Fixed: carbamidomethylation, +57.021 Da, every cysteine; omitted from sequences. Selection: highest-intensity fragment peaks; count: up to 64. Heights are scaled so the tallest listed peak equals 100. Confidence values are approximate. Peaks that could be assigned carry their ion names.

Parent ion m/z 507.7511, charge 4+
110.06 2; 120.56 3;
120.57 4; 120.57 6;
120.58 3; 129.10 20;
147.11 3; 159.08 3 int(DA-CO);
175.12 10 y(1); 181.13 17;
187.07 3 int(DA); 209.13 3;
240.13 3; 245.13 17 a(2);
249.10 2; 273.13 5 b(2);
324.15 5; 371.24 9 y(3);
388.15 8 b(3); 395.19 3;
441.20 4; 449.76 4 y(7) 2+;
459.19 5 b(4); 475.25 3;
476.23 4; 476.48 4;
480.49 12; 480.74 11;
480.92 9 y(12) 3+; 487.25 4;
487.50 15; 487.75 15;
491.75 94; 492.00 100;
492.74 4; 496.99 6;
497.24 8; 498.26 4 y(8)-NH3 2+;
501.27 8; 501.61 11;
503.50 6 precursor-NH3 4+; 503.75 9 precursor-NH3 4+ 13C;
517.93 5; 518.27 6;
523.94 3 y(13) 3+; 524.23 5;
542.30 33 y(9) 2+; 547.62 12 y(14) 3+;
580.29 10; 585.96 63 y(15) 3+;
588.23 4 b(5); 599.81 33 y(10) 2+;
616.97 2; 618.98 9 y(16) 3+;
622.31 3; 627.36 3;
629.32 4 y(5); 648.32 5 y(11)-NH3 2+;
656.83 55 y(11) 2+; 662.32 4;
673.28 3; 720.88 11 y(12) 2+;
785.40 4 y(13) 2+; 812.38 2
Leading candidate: (+42.01)-MVDAEKNDANIREEPVR - 85%; or something else - 15%
Elemental formula: C83H138N26O31S
Calculated mass: 2026.9742 Da
Precursor error: +0.5 ppm
Matched intensity: 44%
Protein match: Condensin complex subunit 1 (dpy-28, Q9U2M1)
Location: 1055-1071
Protein's organism: Caenorhabditis elegans

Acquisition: Taxon: Caenorhabditis elegans. Recorded for this sample: treatment: BS3 cross-linking; dose: 0.5 mM BS3; extract: in-gel trypsin digest of cross-linked bands. Peptides were generated by digestion with trypsin. Instrument | Orbitrap Ascend.